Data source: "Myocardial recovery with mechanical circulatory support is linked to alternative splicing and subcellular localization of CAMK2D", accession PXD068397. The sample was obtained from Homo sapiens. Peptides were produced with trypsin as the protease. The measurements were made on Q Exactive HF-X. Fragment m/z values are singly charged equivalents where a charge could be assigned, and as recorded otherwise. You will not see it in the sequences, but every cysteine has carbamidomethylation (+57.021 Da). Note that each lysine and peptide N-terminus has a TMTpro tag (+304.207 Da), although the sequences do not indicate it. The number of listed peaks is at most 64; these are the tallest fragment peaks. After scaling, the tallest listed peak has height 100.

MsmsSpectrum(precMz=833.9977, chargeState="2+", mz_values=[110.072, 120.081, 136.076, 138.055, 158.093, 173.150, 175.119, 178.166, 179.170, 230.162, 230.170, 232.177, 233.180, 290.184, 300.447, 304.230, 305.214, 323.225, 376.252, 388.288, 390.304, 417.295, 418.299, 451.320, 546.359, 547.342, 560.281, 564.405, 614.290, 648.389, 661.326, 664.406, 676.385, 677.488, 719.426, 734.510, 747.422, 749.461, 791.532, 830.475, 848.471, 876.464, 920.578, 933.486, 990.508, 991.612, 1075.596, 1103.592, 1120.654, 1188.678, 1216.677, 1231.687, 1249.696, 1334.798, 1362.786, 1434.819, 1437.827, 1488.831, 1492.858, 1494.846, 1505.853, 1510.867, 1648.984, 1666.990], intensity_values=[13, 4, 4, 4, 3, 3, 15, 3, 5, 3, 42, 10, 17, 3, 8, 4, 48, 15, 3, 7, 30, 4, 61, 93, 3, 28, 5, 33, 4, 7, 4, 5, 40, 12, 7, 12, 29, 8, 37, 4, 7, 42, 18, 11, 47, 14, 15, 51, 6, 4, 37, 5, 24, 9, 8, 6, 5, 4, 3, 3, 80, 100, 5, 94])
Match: LEEEALNLK - 0.65; LEEELANLK - 0.10
Precursor neutral mass: 1665.981 Da
Assigned peaks, assuming the first:
305.214 cleaved tag
390.304 a1+
418.299 b1+
451.320 y1+
547.342 b2+
564.405 y2+
648.389 a3+
676.385 b3+
791.532 y4+
848.471 a5+
876.464 b5+
991.612 y6+
1075.596 a7+
1103.592 b7+
1120.654 y7+
1188.678 a8+
1216.677 b8+
1231.687 y8-H2O+
1249.696 y8+
1666.990 prec+